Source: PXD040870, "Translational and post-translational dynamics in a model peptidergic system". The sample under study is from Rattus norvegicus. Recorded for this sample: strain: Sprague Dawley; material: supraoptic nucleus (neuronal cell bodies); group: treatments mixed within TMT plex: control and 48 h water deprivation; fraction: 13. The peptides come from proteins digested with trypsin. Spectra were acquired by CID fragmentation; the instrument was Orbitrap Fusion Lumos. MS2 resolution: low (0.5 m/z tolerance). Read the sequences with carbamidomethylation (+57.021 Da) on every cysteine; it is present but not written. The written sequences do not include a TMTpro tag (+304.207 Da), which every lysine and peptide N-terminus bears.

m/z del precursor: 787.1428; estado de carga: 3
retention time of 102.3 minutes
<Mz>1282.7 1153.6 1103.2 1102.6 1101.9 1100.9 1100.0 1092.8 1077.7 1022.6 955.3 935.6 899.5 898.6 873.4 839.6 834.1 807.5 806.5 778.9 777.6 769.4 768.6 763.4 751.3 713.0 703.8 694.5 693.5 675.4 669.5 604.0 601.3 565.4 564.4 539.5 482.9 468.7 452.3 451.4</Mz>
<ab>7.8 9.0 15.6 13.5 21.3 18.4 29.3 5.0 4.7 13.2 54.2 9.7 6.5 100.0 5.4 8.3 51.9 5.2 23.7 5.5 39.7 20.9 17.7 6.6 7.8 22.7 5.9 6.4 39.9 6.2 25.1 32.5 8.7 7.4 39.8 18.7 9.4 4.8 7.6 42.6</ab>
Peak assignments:
mz,ion
451.4,y1 +K
564.4,y2 +I
693.5,y3 +E
806.5,y4 +L
935.6,y5 +E
468.7,y5++
1022.6,y6 +S
1153.6,y7 +M
1282.7,y8 +E
482.9,b3++ +KNL
1077.7,b4 +I
539.5,b4++
604.0,b5++ +E
669.5,b6++ +M
713.0,b7++ +S
777.6,b8++ +E
834.1,b9++ +L
898.6,b10++ +E
955.3,b11++ +I
675.4,y3-H2O
703.8,b7-H2O++
768.6,b8-H2O++
452.3,y1 13C
565.4,y2 13C
694.5,y3 13C
807.5,y4 13C
Candidates: {"KNLIEMSELEIK": "99%"}
Modified residues: only the fixed ones
Formula: C87[13C]21H186N18[15N]6O30S
Precursor error: +2.2 ppm
Intensity explained: 78%
Cleavages seen: 9 of 11
Order taken from the database: K1-L3